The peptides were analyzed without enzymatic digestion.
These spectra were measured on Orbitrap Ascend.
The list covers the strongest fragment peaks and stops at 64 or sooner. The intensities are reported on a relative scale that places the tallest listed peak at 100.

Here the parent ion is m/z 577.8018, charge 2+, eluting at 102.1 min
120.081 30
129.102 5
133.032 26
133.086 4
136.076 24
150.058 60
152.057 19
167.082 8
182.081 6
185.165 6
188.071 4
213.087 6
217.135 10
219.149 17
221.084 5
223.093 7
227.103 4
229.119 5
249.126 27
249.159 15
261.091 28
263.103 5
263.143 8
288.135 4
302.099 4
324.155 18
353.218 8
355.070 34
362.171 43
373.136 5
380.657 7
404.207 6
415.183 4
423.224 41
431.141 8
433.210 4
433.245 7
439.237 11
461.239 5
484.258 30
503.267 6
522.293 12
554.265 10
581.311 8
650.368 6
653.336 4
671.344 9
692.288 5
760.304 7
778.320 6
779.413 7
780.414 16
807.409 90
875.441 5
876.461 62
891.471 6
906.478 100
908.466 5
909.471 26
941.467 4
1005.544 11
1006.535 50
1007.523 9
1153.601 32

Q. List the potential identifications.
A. MPALAPPEVVM, 0.99

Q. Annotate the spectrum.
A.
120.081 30 unknown
129.102 5 unknown
133.032 26 unknown
133.086 4 unknown
136.076 24 unknown
150.058 60 y1
152.057 19 unknown
167.082 8 unknown
182.081 6 unknown
185.165 6 unknown
188.071 4 unknown
213.087 6 unknown
217.135 10 unknown
219.149 17 unknown
221.084 5 unknown
223.093 7 unknown
227.103 4 unknown
229.119 5 unknown
249.126 27 y2
249.159 15 unknown
261.091 28 unknown
263.103 5 unknown
263.143 8 unknown
288.135 4 unknown
302.099 4 unknown
324.155 18 PPE internal
353.218 8 PALA internal
355.070 34 unknown
362.171 43 unknown
373.136 5 unknown
380.657 7 unknown
404.207 6 unknown
415.183 4 unknown
423.224 41 PPEV internal
431.141 8 unknown
433.210 4 unknown
433.245 7 unknown
439.237 11 unknown
461.239 5 unknown
484.258 30 b5
503.267 6 unknown
522.293 12 PPEVV internal
554.265 10 unknown
581.311 8 b6
650.368 6 unknown
653.336 4 y6-H2O
671.344 9 y6
692.288 5 unknown
760.304 7 unknown
778.320 6 unknown
779.413 7 a8
780.414 16 unknown
807.409 90 b8
875.441 5 unknown
876.461 62 unknown
891.471 6 unknown
906.478 100 b9
908.466 5 unknown
909.471 26 unknown
941.467 4 unknown
1005.544 11 b10
1006.535 50 unknown
1007.523 9 unknown
1153.601 32 unknown

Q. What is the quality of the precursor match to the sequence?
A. Theoretical m/z = 577.8010, thus error = +1.3 ppm.